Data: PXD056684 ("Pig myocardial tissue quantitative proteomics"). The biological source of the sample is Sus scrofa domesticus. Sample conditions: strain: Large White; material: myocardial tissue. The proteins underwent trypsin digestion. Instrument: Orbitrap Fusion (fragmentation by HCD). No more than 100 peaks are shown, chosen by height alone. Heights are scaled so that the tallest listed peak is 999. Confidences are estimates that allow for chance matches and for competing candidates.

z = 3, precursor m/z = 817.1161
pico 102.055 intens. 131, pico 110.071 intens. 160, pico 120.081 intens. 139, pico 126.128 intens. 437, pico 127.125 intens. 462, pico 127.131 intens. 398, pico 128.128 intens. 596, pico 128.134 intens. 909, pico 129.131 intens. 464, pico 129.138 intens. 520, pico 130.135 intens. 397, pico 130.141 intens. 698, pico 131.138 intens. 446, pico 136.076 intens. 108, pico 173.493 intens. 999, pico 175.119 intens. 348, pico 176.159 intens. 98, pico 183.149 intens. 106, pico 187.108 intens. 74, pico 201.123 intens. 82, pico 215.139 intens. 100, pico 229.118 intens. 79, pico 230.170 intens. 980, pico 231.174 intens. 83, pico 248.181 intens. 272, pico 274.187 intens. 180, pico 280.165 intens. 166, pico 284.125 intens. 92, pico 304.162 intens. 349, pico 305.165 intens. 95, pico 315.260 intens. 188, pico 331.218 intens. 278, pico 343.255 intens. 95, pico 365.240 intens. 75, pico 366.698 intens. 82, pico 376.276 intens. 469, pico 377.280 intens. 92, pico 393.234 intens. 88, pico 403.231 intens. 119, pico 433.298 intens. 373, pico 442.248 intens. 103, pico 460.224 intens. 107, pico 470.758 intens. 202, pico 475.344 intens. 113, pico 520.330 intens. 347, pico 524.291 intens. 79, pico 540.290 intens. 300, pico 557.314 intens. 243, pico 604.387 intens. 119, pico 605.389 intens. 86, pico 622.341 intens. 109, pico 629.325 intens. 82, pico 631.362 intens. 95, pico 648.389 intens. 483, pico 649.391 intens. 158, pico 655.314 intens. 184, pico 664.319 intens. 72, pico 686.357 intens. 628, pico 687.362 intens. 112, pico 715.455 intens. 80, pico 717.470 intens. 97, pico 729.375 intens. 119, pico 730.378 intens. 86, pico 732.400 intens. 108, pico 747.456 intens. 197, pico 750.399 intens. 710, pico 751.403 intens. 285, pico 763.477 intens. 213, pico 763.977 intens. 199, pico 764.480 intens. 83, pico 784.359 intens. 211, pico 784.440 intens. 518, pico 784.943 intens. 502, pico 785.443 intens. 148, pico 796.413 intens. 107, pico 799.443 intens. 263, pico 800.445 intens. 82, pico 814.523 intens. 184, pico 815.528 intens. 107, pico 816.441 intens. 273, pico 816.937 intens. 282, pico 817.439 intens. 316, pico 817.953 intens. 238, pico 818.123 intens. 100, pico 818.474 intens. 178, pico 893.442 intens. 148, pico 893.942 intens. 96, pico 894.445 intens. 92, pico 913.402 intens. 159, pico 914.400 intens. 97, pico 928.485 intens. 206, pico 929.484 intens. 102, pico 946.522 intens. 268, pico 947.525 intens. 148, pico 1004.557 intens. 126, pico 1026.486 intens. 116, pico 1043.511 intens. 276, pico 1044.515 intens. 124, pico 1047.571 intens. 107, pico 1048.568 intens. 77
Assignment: [TMT6plex]-YQTQPVTLGEVEQVQSGK[TMT6plex]
ID confidence: 99%
Modified residues: a TMT 6/10/11-plex tag on the N-terminus and a TMT 6/10/11-plex tag on K18
Elemental formula: C102[13C]8H179N25[15N]2O35
Explained intensity: 47%
Cleavages seen: 11 of 17
Assignments: y1+ (376.276), y2+ (433.298), y3+ (520.330), y4+ (648.389), y5+ (747.456), y7+ (1004.557), b1+ (393.234), b3+ (622.341), b4+ (750.399), b6+ (946.522), b7+ (1047.571), y4-NH3+ (631.362), a1+ (365.240), immonium E (102.055), immonium Y (136.076), cleaved tag (230.170), tag reporter (126.128), tag reporter (127.125), tag reporter (127.131), tag reporter (128.128), tag reporter (128.134), tag reporter (129.131), tag reporter (129.138), tag reporter (130.135), tag reporter (130.141), tag reporter (131.138), cleaved tag M+1 (231.174), y1+ M+1 (377.280), y4+ M+1 (649.391), b4+ M+1 (751.403), b6+ M+1 (947.525), b7+ M+1 (1048.568)